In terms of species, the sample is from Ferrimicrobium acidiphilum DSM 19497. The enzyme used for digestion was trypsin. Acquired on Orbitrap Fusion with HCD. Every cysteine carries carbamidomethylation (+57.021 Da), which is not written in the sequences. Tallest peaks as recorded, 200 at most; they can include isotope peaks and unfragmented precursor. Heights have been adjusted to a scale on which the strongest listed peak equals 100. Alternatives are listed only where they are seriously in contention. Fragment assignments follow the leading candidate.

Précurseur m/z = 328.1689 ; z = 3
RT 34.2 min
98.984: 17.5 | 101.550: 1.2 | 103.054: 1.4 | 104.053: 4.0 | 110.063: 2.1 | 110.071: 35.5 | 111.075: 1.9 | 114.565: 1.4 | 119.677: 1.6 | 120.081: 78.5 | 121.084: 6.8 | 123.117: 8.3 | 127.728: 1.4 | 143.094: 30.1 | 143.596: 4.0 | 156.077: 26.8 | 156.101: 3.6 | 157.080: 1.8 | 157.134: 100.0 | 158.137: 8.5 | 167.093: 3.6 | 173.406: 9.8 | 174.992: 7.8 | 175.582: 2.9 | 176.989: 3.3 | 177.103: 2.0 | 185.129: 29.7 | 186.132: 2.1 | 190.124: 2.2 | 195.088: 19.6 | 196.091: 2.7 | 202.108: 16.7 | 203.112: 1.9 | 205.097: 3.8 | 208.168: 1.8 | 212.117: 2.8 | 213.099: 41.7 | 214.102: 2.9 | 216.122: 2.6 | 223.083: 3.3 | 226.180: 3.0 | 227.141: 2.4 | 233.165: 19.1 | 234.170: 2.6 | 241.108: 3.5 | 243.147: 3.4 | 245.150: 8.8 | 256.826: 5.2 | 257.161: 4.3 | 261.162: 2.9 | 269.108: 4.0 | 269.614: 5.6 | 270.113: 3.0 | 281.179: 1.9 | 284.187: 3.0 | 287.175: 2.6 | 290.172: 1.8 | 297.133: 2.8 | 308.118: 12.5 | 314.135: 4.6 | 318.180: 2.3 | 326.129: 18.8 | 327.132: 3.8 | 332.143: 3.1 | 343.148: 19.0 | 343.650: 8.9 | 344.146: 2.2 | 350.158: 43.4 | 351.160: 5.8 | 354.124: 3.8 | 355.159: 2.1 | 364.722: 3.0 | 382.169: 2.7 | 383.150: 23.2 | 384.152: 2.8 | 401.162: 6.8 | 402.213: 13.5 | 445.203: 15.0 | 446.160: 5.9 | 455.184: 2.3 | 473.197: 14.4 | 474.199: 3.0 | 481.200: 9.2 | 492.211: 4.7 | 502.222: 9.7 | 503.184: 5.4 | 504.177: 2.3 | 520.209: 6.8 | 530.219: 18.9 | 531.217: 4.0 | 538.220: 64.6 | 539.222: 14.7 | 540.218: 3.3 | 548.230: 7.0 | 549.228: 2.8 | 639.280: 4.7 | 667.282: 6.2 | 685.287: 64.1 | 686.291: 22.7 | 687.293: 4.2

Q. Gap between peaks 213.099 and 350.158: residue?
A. A difference of 137.059 is observed; it matches histidine (H), residue mass 137.059.

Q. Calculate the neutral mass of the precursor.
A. 981.485 Da, found by subtracting 1.00728 from the m/z and multiplying the difference by 3.

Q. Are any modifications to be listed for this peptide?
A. Negative.

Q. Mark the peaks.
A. 156.077: y1 | 213.099: y2 | 350.158: y3 | 175.582: y3(2+) | 481.200: y4 | 538.220: y5 | 269.614: y5(2+) | 685.287: y6 | 343.148: y6(2+) | 185.129: b2 | 195.088: y2-18 | 157.134: a2 | 177.103: internal FG-28 | 205.097: internal FG | 233.165: internal LF-28 | 261.162: internal LF | 269.108: internal MH | 318.180: internal LFG | 326.129: internal GMH | 383.150: internal GMHG | 473.197: internal FGMH | 104.053: imm M | 110.071: imm H | 120.081: imm F | 111.075: imm H+i | 121.084: imm F+i | 157.080: y1+i | 158.137: a2+i | 186.132: b2+i | 196.091: y2-18+i | 214.102: y2+i | 234.170: internal LF-28+i | 327.132: internal GMH+i | 343.650: y6(2+)+i | 351.160: y3+i | 384.152: internal GMHG+i | 474.199: internal FGMH+i | 539.222: y5+i | 686.291: y6+i | 687.293: y6+2i

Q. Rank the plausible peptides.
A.
1. IALFGMHGH (0.99)

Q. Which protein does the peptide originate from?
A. Protease HtpX homolog (htpX, A0A0D8FRW7), residues 62 to 70.

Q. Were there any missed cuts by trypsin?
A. None present.